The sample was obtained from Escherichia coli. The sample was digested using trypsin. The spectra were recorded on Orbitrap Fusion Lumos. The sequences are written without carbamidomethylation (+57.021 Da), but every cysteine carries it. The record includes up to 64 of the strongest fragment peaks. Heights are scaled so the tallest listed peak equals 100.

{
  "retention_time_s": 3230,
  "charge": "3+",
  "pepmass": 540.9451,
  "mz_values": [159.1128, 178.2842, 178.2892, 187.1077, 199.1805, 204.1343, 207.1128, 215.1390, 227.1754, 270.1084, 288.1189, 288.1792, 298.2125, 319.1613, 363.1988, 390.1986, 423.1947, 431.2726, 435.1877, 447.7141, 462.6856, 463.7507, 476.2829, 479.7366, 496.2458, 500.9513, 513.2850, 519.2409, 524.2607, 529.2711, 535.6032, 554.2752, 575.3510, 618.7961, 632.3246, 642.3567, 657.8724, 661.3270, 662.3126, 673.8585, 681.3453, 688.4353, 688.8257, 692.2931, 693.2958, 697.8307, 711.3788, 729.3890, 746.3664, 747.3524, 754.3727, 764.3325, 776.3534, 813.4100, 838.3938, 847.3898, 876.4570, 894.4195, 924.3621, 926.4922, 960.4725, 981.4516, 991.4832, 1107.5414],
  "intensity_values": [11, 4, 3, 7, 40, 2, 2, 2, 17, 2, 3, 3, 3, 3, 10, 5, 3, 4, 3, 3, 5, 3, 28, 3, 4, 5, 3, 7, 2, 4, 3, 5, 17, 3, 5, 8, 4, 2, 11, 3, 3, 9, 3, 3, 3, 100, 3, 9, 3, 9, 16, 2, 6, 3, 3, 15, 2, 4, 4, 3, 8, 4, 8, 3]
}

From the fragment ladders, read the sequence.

The precursor at m/z 540.9451 with charge 3+ has a neutral mass of 1619.813 Da.

Here is the y series, read from the C-terminus and starting from water plus a proton (19.018):
y 431.2726: +412.2548 = a gap of unknown composition
y 661.3270: +230.0544 = maybe D + D
y 776.3534: +115.0264 = D
y 847.3898: +71.0364 = A
y 960.4725: +113.0827 = L/I
y 1107.5414: +147.0689 = F
MH+ exceeds the last y ion by 513.28, corresponding to a gap of unknown composition

Reading from the N-terminal end, the b series starts at a proton (1.007):
b2 227.1754: +226.1681 = maybe L/I + L/I
b3 298.2125: +71.0371 = A

Between the cleavages of b 298.2125 and y 1107.5414, by the precursor mass: 216.07 = perhaps D + T, or E + S (order unknown)

These steps get as far as {226.1681}A{216.07}FLAD{230.0544}{412.2548}, leaving the gaps open. Each L may be isoleucine.

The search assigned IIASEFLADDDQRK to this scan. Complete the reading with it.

The gap of 226.1681 is II, calculated 226.168.
The gap of 216.07 is SE, calculated 216.075.
The gap of 230.0544 is DD, calculated 230.054.
The gap of 412.2548 is QRK, calculated 412.255.
Total: 1619.816 Da calculated, 1619.813 Da from the precursor.

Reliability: firm
Peak labels: 697.8307 (y_12++) | 199.1805 (a_2) | 227.1754 (b_2) | 754.3727 (y_13++) | 847.3898 (y_7) | 662.3126 (y_11++) | 960.4725 (y_8) | 776.3534 (y_6) | 554.2752 (y_9++) | 431.2726 (y_3) | 529.2711 (y_4-NH3) | 435.1877 (int(ASEF)) | 1107.5414 (y_9) | 618.7961 (y_10++) | 288.1189 (int(ASE)) | 688.8257 (y_12-H2O++) | 298.2125 (b_3) | 661.3270 (y_5) | 270.1084 (int(ASE-H2O))